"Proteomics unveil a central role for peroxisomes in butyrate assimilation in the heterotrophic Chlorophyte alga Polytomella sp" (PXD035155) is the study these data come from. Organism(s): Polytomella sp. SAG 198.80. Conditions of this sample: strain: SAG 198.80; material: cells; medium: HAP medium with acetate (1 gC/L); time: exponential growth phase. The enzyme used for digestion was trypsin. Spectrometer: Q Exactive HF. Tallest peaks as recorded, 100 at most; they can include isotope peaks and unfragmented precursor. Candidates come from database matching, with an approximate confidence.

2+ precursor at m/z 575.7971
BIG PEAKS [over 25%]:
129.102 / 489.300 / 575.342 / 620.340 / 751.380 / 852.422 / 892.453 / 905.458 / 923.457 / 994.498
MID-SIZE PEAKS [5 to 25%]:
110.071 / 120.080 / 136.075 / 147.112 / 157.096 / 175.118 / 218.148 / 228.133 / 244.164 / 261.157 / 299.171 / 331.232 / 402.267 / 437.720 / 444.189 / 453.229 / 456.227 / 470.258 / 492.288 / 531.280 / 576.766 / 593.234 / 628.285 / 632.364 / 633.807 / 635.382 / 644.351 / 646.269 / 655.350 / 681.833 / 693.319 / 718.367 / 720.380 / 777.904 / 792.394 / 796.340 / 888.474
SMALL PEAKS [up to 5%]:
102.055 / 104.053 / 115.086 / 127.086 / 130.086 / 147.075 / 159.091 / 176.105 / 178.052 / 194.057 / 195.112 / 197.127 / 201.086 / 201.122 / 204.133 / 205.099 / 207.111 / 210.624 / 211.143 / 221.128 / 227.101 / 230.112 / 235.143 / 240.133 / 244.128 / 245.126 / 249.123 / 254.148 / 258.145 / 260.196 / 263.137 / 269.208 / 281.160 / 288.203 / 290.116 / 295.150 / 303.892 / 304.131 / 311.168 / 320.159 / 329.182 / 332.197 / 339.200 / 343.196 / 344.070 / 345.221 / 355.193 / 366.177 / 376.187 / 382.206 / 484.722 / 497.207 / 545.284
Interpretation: GVAATMMSALAK
Confidence: very high, 99%
Modified residues: none | Monoisotopic mass: 1149.5886 Da | Share of listed intensity explained: 48% | Cleavages seen: 10 of 11 | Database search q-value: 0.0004 | Stretches of unproven order: G1-V2
Marked peaks: 104.053 [imm(M)], 129.102 [a2], 130.086 [y1-NH3], 147.112 [y1], 157.096 [b2], 201.122 [y2-NH3], 218.148 [y2], 228.133 [b3], 244.128 [int AAT], 281.160 [b4-H2O], 290.116 [int MSA], 299.171 [b4], 304.131 [int ATM], 331.232 [y3], 343.196 [int VAAT], 382.206 [b5-H2O], 402.267 [y4], 453.229 [y9-H2O 2+], 489.300 [y5], 620.340 [y6], 751.380 [y7], 852.422 [y8], 905.458 [y9-H2O], 923.457 [y9], 994.498 [y10]